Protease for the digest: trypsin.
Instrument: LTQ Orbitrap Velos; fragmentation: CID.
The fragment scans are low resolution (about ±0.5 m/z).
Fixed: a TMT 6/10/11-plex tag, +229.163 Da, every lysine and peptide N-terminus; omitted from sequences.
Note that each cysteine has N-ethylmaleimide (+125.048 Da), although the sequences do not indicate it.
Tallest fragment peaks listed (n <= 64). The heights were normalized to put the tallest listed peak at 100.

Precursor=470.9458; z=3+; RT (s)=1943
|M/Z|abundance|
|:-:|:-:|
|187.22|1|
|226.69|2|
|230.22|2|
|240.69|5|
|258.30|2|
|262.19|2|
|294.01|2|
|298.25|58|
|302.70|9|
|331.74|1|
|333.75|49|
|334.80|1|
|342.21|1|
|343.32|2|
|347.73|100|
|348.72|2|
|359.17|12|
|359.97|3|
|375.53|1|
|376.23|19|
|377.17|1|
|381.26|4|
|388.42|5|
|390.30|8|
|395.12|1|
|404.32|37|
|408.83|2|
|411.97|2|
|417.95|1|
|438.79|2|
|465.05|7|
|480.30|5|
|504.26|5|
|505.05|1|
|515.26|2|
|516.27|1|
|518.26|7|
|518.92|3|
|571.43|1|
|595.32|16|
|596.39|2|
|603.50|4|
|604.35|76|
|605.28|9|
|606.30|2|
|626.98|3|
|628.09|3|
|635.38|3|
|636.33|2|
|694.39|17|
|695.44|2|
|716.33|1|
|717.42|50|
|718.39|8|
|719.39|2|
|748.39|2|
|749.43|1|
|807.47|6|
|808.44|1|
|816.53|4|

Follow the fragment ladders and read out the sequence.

At charge 3+, a precursor m/z of 470.9458 gives a neutral mass of 1409.816 Da.

Beginning at water plus a proton (19.018), read the y ions from the C-terminus:
y1 376.23: +357.21 = K(+229.16)
y2 604.35: +228.12 = C(+125.05)
y3 717.42: +113.07 = L/I
y4 816.53: +99.11 = V
From: last y ion; to: whole peptide (MH+); difference: 594.29 = possibly C(+125.05) + H, after taking off the terminal +229.16

b series, read from the N-terminus, beginning at a proton (1.007):
b2 480.30: +479.29 = possibly H + L/I, or S + Y, after taking off the terminal +229.16
b3 595.32: +115.02 = D
b4 694.39: +99.07 = V
b5 807.47: +113.08 = L/I
What remains between the final b ion and the whole peptide (MH+, less water)? 585.34 = possibly C(+125.05) + K(+229.16)

So far the sequence reads [gap 479.29]DVLCK, with masses in place of the unread parts. Each L may be isoleucine.

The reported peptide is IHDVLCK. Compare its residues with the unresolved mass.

479.29 = [TMT6plex]-IH (calculated 479.306)
Whole peptide: calculated 1409.811 Da, measured 1409.816.

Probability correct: 0.99
Explained peaks:
b2^2+: 240.69
b3^2+: 298.25
y2^2+: 302.70
b4^2+: 347.73
y3^2+ or y1-NH3: 359.17
y1: 376.23
y1 iso1: 377.17
b5^2+: 404.32
y4^2+: 408.83
b2: 480.30
b6^2+: 518.26
b3: 595.32
b3 iso1: 596.39
y2: 604.35
y2 iso1: 605.28
b4: 694.39
b4 iso1: 695.44
y3: 717.42
y3 iso1: 718.39
b5: 807.47
b5 iso1: 808.44
y4: 816.53